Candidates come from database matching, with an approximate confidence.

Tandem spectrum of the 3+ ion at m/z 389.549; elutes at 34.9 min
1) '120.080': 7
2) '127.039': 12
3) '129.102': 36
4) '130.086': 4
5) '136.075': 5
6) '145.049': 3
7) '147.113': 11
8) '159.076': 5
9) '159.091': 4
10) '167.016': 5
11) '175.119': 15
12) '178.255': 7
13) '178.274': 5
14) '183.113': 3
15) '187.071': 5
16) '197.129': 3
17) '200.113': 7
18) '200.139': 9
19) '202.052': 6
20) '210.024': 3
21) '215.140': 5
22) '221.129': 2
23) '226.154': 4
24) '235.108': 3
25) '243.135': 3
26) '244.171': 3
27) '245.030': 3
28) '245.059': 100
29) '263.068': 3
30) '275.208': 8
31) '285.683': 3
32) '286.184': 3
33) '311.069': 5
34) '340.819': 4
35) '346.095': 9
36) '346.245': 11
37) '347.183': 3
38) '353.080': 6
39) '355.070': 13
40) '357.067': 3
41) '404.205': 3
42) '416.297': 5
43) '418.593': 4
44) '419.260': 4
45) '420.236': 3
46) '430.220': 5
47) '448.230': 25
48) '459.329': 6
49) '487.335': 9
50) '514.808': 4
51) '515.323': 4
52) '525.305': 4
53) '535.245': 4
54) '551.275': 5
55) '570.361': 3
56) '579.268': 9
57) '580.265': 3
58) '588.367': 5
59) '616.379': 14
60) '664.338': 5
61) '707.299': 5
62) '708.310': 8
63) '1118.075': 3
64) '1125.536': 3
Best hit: (+43.01)-RFTMELAKK, probability 85%
Modifications: carbamylation on the N-terminus
Bonds covered: 8 of 8
Organism: Mus musculus
Observed mass: 1165.625 Da
Order not fixed by the main ion series: none
Annotation:
* 120.080 = Imm-F
* 129.102 = y1-H2O
* 130.086 = y1-NH3
* 147.113 = y1
* 200.113 = b1
* 275.208 = y2
* 285.683 = y5-H2O^2+
* 346.245 = y3
* 347.183 = b2
* 420.236 = a3
* 430.220 = b3-H2O
* 448.230 = b3
* 459.329 = y4
* 551.275 = a4
* 570.361 = y5-H2O
* 579.268 = b4
* 588.367 = y5
* 708.310 = b5

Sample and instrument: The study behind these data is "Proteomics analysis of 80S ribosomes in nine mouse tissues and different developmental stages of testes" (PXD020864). This one is from Mus musculus. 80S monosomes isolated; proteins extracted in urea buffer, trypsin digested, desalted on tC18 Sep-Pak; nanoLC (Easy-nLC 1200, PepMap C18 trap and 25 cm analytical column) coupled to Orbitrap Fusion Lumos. The sample: material: liver; time: adult; extract: 80S ribosome (monosome) proteins. Digestion enzyme: trypsin. How were the spectra acquired? On Orbitrap Fusion Lumos, using HCD.